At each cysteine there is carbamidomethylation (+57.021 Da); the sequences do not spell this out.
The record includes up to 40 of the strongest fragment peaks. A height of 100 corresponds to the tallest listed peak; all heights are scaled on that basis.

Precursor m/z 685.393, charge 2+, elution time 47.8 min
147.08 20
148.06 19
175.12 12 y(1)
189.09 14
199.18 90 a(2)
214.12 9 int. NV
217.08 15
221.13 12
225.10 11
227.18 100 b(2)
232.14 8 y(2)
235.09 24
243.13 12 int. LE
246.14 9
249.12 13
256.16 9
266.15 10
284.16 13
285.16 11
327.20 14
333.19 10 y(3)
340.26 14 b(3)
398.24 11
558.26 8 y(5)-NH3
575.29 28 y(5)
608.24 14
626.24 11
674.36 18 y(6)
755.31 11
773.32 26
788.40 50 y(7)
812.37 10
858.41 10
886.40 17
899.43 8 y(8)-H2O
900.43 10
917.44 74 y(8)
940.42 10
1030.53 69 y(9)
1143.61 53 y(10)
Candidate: ILLLENVNQTGR - very high, 99%
Modifications: none | Molecular formula: C59H104N18O19 | Monoisotopic mass: 1368.7725 Da | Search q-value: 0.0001 | Source protein: 2-oxoglutarate reductase (MMYC01_200719, A0A175WFT1) | Residues: 63-74 | Organism: Madurella mycetomatis

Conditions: Sample source (organism): Madurella mycetomatis. Conditions of this sample: strain: MM55; material: mycelia; treatment: iron limitation; time: 7 days; medium: iron-deplete yeast nitrogen base with glucose and glutamine, pH 6.5; extract: SDS lysate, FASP tryptic digest. Proteolytic enzyme: trypsin. Spectra were recorded on Q Exactive using HCD fragmentation.